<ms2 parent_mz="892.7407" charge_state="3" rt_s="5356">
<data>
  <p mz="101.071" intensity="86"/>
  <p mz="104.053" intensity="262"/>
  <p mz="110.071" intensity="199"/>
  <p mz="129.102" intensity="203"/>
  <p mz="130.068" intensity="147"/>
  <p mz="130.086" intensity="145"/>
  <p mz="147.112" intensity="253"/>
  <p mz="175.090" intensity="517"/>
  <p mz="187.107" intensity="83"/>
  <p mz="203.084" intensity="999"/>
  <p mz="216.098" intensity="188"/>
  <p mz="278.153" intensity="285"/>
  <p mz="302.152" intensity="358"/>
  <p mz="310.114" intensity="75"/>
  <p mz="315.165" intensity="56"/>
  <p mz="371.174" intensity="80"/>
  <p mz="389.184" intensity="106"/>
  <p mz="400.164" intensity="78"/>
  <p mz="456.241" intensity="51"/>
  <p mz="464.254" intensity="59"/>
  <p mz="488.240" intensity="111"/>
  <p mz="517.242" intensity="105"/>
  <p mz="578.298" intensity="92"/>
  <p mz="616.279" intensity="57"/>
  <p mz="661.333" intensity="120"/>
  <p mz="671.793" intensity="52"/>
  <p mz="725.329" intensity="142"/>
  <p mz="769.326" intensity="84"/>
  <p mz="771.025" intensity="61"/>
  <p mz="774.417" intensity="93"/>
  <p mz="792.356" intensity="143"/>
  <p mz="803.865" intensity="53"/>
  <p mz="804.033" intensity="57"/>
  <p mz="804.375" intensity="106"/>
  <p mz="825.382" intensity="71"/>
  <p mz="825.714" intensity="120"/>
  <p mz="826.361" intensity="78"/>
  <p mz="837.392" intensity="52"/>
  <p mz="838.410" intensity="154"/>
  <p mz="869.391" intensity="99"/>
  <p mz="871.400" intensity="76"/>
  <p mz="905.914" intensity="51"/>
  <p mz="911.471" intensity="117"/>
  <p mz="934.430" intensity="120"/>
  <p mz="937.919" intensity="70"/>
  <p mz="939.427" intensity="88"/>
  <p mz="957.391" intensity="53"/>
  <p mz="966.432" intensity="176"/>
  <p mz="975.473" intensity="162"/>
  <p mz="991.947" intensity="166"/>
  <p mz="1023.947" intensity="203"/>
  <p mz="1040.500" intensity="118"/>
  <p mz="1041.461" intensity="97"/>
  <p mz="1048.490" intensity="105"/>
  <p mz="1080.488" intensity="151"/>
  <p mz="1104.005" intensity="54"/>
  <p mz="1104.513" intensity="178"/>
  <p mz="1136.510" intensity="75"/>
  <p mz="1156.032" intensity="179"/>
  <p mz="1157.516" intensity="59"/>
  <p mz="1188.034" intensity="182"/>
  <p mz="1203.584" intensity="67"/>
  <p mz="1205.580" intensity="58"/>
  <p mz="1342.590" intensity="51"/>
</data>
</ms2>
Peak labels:
- y1, 147.112
- y2, 278.153
- y4, 464.254
- y5, 578.298
- y6, 725.329
- y7, 838.410
- y8, 975.473
- y8²⁺, 488.240
- y9, 1104.513
- y10, 1203.584
- y14²⁺, 803.865
- y15²⁺, 869.391
- y16²⁺, 937.919
- y17²⁺, 966.432
- y18²⁺, 1023.947
- y19²⁺, 1080.488
- y21²⁺, 1188.034
- y21³⁺, 792.356
- y22³⁺, 825.382
- b2, 203.084
- b3, 302.152
- b4, 389.184
- b5, 517.242
- b9, 939.427
- b11, 1157.516
- b13, 1342.590
- b13²⁺, 671.793
- y1-H2O, 129.102
- y1-NH3, 130.086
- y6-CH4SO, 661.333
- y7-CH4SO, 774.417
- y8-CH4SO, 911.471
- y8-CH4SO²⁺, 456.241
- y15-CH4SO²⁺, 837.392
- y17-CH4SO²⁺, 934.430
- y18-CH4SO²⁺, 991.947
- y19-CH4SO²⁺, 1048.490
- y21-CH4SO²⁺, 1156.032
- b4-H2O, 371.174
- a2, 175.090
- p-CH4SO³⁺, 871.400
- VS internal, 187.107
- SQ internal, 216.098
- DGH internal, 310.114
- VSQ internal, 315.165
- imm(Q), 101.071
- imm(M), 104.053
- imm(H), 110.071
- y22³⁺+i, 825.714
Proposed sequence: MAVSQIDGHMSGQMVEHLM(ox)NSVMK
Assignment confidence: 99%
Precursor mass error: +0.2 ppm; Explained intensity: 87%; Bond coverage: 20 of 23; From protein: A-kinase anchor protein 3 (AKAP3, O75969); Precursor neutral mass: 2675.200 Da; Order taken from the database: M1-A2, G12-Q13, S21-V22

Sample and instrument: The specimen is from Homo sapiens. The protease used was trypsin. Fragmentation: HCD.